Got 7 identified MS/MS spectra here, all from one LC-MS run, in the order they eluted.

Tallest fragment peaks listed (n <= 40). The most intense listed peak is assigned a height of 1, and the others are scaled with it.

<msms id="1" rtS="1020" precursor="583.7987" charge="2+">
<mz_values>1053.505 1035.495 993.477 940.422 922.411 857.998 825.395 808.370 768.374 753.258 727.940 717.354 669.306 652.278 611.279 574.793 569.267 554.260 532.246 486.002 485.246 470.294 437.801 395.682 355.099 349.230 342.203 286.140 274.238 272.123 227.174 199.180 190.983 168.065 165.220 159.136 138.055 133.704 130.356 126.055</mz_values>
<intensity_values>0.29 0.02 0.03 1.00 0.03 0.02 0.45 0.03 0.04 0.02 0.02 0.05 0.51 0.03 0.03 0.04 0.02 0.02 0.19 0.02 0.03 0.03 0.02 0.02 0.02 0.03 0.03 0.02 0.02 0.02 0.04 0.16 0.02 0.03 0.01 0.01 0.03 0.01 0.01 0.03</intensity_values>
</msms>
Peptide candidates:
1. IIDGVHNNER, probability 0.99
Bonds covered: 6 of 9
Ions assigned:
| m/z | ion |
|---|---|
| 199.180 | a2 |
| 227.174 | b2 |
| 272.123 | int. DGV |
| 286.140 | int. IDG |
| 342.203 | b3 |
| 532.246 | y4 |
| 574.793 | p-H2O++ |
| 652.278 | y5-NH3 |
| 669.306 | y5 |
| 768.374 | y6 |
| 808.370 | y7-NH3 |
| 825.395 | y7 |
| 922.411 | y8-H2O |
| 940.422 | y8 |
| 1035.495 | y9-H2O |
| 1053.505 | y9 |

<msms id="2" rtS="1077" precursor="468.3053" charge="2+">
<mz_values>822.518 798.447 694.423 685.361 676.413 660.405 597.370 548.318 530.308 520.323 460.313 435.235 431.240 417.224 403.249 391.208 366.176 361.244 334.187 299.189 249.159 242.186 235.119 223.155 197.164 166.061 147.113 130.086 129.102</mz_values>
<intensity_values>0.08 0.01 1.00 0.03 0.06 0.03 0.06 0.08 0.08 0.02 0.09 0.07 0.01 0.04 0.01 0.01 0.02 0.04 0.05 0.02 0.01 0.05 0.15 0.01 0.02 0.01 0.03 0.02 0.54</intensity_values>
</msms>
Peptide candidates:
1. IKPHVTIK, probability 0.99
Bonds covered: 7 of 7
Ions assigned:
| m/z | ion |
|---|---|
| 129.102 | y1-H2O |
| 130.086 | y1-NH3 |
| 147.113 | y1 |
| 235.119 | int. PH |
| 242.186 | b2 |
| 299.189 | y5++ |
| 334.187 | int. PHV |
| 361.244 | y3 |
| 403.249 | y7-NH3++ |
| 435.235 | int. PHVT |
| 460.313 | y4 |
| 548.318 | int. PHVTI |
| 597.370 | y5 |
| 676.413 | b6 |
| 694.423 | y6 |
| 822.518 | y7 |

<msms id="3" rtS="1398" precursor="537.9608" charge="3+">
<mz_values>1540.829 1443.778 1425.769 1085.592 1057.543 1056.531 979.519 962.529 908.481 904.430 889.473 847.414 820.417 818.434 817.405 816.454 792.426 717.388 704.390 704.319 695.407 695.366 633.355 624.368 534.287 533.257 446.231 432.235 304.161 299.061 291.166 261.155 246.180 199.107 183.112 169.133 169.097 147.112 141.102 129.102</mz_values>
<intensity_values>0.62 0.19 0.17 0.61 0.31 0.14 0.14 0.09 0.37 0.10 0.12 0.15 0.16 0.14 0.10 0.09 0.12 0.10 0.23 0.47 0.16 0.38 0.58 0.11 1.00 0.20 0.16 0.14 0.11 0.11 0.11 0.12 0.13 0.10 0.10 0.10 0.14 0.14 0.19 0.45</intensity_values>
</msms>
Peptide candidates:
1. APETKPVANAVSVSNK, probability 0.99
Bonds covered: 10 of 15
Ions assigned:
| m/z | ion |
|---|---|
| 129.102 | y1-H2O |
| 141.102 | a2 |
| 147.112 | y1 |
| 169.097 | b2 |
| 261.155 | y2 |
| 304.161 | b6-NH3++ |
| 446.231 | b9-NH3++ |
| 534.287 | y5 |
| 633.355 | y6 |
| 704.390 | y7 |
| 818.434 | y8 |
| 889.473 | y9 |
| 908.481 | b9 |
| 979.519 | b10 |
| 1085.592 | y11 |
| 1425.769 | y14-H2O |
| 1443.778 | y14 |
| 1540.829 | y15 |

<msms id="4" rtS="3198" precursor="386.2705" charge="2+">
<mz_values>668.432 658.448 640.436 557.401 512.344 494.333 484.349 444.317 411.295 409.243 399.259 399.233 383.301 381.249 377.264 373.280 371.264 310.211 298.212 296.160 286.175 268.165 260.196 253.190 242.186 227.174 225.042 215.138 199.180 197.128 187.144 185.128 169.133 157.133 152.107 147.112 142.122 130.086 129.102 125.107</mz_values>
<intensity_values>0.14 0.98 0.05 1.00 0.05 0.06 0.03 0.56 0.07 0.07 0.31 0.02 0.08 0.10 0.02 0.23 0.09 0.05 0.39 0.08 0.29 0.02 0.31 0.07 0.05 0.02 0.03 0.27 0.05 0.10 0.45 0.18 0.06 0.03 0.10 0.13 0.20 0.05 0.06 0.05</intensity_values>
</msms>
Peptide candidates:
1. LTIALIK, probability 0.99
Bonds covered: 6 of 6
Ions assigned:
| m/z | ion |
|---|---|
| 129.102 | y1-H2O |
| 130.086 | y1-NH3 |
| 147.112 | y1 |
| 157.133 | int. IA-CO |
| 185.128 | int. IA |
| 187.144 | a2 |
| 197.128 | b2-H2O |
| 199.180 | int. LI-CO |
| 215.138 | b2 |
| 227.174 | int. LI |
| 242.186 | y2-H2O |
| 260.196 | y2 |
| 268.165 | int. TIA-H2O |
| 286.175 | int. TIA |
| 298.212 | int. IAL |
| 310.211 | b3-H2O |
| 371.264 | a4 |
| 373.280 | y3 |
| 377.264 | p-H2O++ |
| 381.249 | b4-H2O |
| 399.259 | b4 |
| 411.295 | int. IALI |
| 444.317 | y4 |
| 484.349 | a5 |
| 494.333 | b5-H2O |
| 512.344 | b5 |
| 557.401 | y5 |
| 640.436 | y6-H2O |
| 658.448 | y6 |

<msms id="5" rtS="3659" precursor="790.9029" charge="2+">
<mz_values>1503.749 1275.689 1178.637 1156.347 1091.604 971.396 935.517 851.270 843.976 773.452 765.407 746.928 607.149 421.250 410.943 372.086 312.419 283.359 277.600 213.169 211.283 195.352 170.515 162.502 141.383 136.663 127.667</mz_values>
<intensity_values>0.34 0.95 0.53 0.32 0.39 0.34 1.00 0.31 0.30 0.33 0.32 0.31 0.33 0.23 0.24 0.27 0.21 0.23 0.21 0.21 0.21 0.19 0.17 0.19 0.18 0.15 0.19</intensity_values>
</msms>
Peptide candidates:
1. SSMPSGVGILGYAVDK, probability 0.90
Bonds covered: 5 of 15
Ions assigned:
| m/z | ion |
|---|---|
| 765.407 | y7 |
| 935.517 | y9 |
| 1091.604 | y11 |
| 1178.637 | y12 |
| 1275.689 | y13 |

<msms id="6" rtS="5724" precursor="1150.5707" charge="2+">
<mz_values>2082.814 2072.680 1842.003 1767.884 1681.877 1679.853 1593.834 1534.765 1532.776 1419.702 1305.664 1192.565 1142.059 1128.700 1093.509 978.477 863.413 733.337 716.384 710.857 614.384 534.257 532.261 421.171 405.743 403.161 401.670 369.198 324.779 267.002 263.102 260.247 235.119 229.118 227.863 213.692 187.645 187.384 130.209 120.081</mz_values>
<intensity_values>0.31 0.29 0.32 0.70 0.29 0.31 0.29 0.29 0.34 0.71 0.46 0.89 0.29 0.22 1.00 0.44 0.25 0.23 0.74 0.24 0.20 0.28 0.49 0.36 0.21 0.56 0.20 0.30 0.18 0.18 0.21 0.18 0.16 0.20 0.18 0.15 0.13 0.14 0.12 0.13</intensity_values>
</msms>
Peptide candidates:
1. DFTGISFLNLVDFDALYGHR, probability 0.99
Bonds covered: 13 of 19
Ions assigned:
| m/z | ion |
|---|---|
| 120.081 | imm F |
| 263.102 | b2 |
| 369.198 | y3 |
| 403.161 | b4-H2O |
| 421.171 | b4 |
| 532.261 | y4 |
| 534.257 | b5 |
| 716.384 | y6 |
| 978.477 | y8 |
| 1093.509 | y9 |
| 1142.059 | p-NH3++ |
| 1192.565 | y10 |
| 1305.664 | y11 |
| 1419.702 | y12 |
| 1532.776 | y13 |
| 1679.853 | y14 |

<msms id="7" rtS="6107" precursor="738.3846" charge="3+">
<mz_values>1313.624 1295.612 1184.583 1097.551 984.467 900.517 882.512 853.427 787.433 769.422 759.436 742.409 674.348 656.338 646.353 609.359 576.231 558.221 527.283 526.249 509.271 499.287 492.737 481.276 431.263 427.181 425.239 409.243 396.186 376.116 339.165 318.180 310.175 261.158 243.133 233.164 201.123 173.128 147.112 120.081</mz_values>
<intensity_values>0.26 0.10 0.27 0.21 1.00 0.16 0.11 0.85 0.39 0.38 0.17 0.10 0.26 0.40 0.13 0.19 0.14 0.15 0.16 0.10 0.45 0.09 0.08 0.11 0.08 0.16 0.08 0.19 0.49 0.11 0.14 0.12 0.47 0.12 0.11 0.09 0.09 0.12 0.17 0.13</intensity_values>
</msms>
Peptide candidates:
1. EGGLGLFLIESLMDEVTVYK, probability 0.99
Bonds covered: 12 of 19
Ions assigned:
| m/z | ion |
|---|---|
| 120.081 | imm F |
| 147.112 | y1 |
| 173.128 | int. SL-CO |
| 201.123 | int. SL |
| 233.164 | int. LF-CO |
| 243.133 | int. IE |
| 261.158 | int. LF |
| 310.175 | y2 |
| 318.180 | int. GLF |
| 339.165 | b4-H2O |
| 376.116 | int. MDE |
| 396.186 | b5-H2O |
| 409.243 | y3 |
| 431.263 | int. LGLF |
| 492.737 | y8++ |
| 499.287 | a6 |
| 509.271 | b6-H2O |
| 527.283 | b6 |
| 609.359 | y5 |
| 646.353 | a7 |
| 656.338 | b7-H2O |
| 674.348 | b7 |
| 759.436 | a8 |
| 769.422 | b8-H2O |
| 787.433 | b8 |
| 853.427 | y7 |
| 882.512 | b9-H2O |
| 900.517 | b9 |
| 984.467 | y8 |
| 1097.551 | y9 |
| 1184.583 | y10 |
| 1295.612 | y11-H2O |
| 1313.624 | y11 |

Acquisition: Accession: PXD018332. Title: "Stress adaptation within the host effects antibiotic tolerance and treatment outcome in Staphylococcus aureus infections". The sample derives from Staphylococcus aureus. The protease used was trypsin. Data acquired on Q Exactive.